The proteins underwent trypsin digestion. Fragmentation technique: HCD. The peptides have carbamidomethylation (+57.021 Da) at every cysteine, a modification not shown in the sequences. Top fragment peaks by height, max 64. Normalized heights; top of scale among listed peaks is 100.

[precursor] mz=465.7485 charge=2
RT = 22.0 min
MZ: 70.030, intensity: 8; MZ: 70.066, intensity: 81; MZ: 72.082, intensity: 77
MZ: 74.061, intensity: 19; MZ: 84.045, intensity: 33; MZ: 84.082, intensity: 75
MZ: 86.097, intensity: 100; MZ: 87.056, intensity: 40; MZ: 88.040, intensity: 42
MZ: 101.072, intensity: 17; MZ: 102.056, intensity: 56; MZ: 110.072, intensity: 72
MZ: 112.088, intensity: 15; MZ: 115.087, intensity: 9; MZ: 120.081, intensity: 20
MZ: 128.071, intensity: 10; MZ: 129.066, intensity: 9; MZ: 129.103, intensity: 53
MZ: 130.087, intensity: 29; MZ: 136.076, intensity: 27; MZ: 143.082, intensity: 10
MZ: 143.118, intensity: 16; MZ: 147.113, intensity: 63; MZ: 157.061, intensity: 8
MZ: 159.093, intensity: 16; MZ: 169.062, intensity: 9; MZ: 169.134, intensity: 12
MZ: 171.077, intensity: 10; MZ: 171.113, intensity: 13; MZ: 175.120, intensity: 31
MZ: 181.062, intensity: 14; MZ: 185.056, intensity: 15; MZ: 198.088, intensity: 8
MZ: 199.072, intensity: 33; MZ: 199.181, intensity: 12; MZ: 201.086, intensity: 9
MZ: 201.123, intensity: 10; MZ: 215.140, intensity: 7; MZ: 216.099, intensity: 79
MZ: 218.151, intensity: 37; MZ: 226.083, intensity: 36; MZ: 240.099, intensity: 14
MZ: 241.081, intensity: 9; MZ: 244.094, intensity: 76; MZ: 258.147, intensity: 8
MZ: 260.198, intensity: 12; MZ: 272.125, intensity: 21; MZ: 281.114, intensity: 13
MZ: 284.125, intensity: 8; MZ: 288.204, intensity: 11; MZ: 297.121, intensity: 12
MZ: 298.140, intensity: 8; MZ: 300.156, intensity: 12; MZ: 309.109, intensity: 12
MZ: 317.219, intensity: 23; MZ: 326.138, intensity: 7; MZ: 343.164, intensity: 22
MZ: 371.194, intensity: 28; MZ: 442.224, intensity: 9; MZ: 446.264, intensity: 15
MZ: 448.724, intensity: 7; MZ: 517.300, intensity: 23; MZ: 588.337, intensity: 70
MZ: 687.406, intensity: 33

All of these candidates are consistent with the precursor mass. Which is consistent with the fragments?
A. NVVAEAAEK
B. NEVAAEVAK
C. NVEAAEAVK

Answer: B (NEVAAEVAK). Matching the b and y ions to the spectrum gives 1 for A, 9 for B and 6 for C.

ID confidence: secure
Peak labels: [(72.082, "imm V"), (84.045, "imm E-H2O"), (84.082, "imm K-NH3"), (87.056, "a1"), (102.056, "imm E"), (129.103, "y1-H2O"), (130.087, "y1-NH3"), (147.113, "y1"), (201.123, "y2-NH3"), (216.099, "a2"), (218.151, "y2"), (226.083, "b2-H2O"), (244.094, "b2"), (272.125, "internal AAE"), (300.156, "internal EVA"), (317.219, "y3"), (326.138, "b3-NH3"), (343.164, "b3"), (371.194, "internal EVAA"), (446.264, "y4"), (517.300, "y5"), (588.337, "y6"), (687.406, "y7")]